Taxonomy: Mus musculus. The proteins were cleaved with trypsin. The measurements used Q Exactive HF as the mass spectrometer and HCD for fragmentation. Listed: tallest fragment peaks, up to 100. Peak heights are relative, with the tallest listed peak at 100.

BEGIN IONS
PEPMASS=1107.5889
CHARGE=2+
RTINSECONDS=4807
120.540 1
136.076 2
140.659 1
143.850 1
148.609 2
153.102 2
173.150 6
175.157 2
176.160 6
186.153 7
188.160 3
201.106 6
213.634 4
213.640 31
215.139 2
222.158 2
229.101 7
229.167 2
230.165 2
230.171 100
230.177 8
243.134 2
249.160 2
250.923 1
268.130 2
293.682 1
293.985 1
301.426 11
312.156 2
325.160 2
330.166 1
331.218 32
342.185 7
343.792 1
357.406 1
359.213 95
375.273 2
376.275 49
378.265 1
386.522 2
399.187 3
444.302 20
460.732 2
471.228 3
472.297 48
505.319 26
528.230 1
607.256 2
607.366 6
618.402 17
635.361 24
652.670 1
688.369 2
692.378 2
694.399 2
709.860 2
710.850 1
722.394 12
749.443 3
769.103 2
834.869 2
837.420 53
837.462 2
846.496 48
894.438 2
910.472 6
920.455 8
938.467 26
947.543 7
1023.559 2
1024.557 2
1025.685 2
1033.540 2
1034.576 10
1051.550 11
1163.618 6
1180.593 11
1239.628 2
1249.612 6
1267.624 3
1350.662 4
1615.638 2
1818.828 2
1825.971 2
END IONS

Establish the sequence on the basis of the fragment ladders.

The precursor m/z of 1107.5889 at charge 2+ translates to a neutral mass of 2213.163 Da.

y series, read from the C-terminus, beginning at water plus a proton (19.018):
y1 376.275: +357.257 = K(+229.16)
y2 505.319: +129.044 = E
y3 618.402: +113.083 = L/I
y4 749.443: +131.041 = M
y5 846.496: +97.053 = P
y6 947.543: +101.047 = T
y7 1034.576: +87.033 = S
y8 1163.618: +129.042 = E
The last y ion falls 1050.55 short of MH+, which corresponds to a gap that this step does not resolve

Series: b; read from: N-terminus; start: a proton (1.007):
b1 359.213: +358.206 = E with the terminal +229.16
b2 472.297: +113.084 = L/I
b3 635.361: +163.064 = Y
b4 722.394: +87.033 = S
b5 837.420: +115.026 = D
b6 938.467: +101.047 = T
b7 1051.550: +113.083 = L/I
b8 1180.593: +129.043 = E
b9 1267.624: +87.031 = S

Answer: the peptide is (tmt)-EIYSDTLESTPMLEK(tmt), with calculated mass 2213.154 Da. Caveat: nothing in these steps tells L from I.

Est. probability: 99%
Labelled peaks:
230.17 tag ion
359.21 b1
837.42 b5
376.28 y1
846.50 y5
472.30 b2
331.22 a1
938.47 b6
505.32 y2
635.36 b3
444.30 a2
618.40 y3
722.39 b4
1180.59 b8
1051.55 b7
1034.58 y7
920.46 b6-H2O
229.10 int(PM)
947.54 y6
342.19 int(PML)
910.47 a6
201.11 int(PM-CO)
607.37 a3
1163.62 y8
1249.61 b9-H2O
1350.66 b10-H2O
749.44 y4
471.23 int(PMLE)
1267.62 b9
312.16 int(DTL-H2O)
1024.56 a7 isotope
1033.54 b7-H2O
243.13 int(LE)
136.08 immonium Y
1023.56 a7
1239.63 a9
694.40 a4
215.14 int(TL)
330.17 int(DTL)